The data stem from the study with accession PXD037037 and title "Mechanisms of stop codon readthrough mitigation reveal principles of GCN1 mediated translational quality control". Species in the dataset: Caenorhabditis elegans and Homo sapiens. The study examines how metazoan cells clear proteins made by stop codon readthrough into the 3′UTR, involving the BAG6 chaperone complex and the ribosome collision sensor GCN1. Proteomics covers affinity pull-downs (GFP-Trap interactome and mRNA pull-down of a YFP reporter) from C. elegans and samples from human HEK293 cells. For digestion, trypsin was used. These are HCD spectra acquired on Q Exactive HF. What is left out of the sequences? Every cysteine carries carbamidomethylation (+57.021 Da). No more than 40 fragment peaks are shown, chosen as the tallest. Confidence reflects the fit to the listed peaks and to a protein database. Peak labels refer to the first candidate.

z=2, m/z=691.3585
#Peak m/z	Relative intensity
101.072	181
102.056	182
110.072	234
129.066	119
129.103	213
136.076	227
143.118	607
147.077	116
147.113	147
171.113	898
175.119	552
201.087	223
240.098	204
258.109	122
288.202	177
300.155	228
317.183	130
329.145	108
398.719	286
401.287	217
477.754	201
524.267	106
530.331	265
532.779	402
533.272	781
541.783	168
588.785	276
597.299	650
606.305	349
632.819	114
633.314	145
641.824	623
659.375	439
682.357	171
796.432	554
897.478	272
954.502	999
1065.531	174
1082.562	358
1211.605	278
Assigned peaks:
y1 175.119
y2 288.202
y3 401.287
y4 530.331
y5 659.375
y6 796.432
y6 2+ 398.719
y7 897.478
y8 954.502
y8 2+ 477.754
y9 1082.562
y9 2+ 541.783
y10 1211.605
y10 2+ 606.305
y11 2+ 641.824
b2 171.113
b3 300.155
y9-NH3 1065.531
y9-H2O 2+ 532.779
y9-NH3 2+ 533.272
y10-H2O 2+ 597.299
y11-H2O 2+ 632.819
y11-NH3 2+ 633.314
a2 143.118
precursor-H2O 2+ 682.357
internal AE 201.087
internal EQ-H2O 240.098
internal EQ 258.109
internal AEQ 329.145
immonium Q 101.072
immonium E 102.056
immonium H 110.072
Rank 1: VAEQGTHEELLR
Reliability: 0.99
Modified residues: none
Formula: C58H96N18O21
Calculated mass: 1380.6997 Da
Share of listed intensity explained: 89%
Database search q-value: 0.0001
Measured neutral mass: 1380.702 Da
Stretches of unproven order: none